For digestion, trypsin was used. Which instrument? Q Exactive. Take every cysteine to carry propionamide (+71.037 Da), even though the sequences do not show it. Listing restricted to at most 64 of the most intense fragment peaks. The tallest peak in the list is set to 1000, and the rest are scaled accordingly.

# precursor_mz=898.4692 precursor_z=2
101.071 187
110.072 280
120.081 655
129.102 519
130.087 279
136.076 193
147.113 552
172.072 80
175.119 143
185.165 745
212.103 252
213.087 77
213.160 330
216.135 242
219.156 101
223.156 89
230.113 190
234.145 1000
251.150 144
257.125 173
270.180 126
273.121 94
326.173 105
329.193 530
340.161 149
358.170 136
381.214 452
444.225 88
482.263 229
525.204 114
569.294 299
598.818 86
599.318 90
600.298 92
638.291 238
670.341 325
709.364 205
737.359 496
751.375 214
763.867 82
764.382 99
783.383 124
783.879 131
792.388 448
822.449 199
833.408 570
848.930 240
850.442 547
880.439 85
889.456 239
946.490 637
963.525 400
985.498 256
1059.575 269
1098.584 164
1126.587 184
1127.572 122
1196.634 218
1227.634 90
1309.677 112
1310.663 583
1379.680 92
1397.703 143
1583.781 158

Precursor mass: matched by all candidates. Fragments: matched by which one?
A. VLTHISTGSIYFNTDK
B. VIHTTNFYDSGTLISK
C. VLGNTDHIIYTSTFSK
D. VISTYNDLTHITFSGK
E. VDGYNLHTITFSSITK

Pick C, VLGNTDHIIYTSTFSK. Match counts for b and y ions: 5 for A, 6 for B, 22 for C, 5 for D and 2 for E.

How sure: confident
Labelled peaks:
H immonium 110.072
F immonium 120.081
y1-H2O 129.102
y1-NH3 130.087
Y immonium 136.076
y1 147.113
GN internal 172.072
a2 185.165
b2 213.160
y2-H2O 216.135
HI-CO internal 223.156
y2 234.145
HI internal 251.150
b3 270.180
GNT internal 273.121
y3 381.214
y4 482.263
y5 569.294
y10^2+ 598.818
y10^2+ isotope 599.318
b6 600.298
y6 670.341
a7 709.364
b7 737.359
y14-H2O^2+ 783.383
y14-NH3^2+ 783.879
y14^2+ 792.388
a8 822.449
y7 833.408
y15^2+ 848.930
b8 850.442
p-H2O^2+ 889.456
y8 946.490
b9 963.525
y9 1059.575
b10 1126.587
y10 1196.634
b11 1227.634
b13-H2O 1397.703
y14 1583.781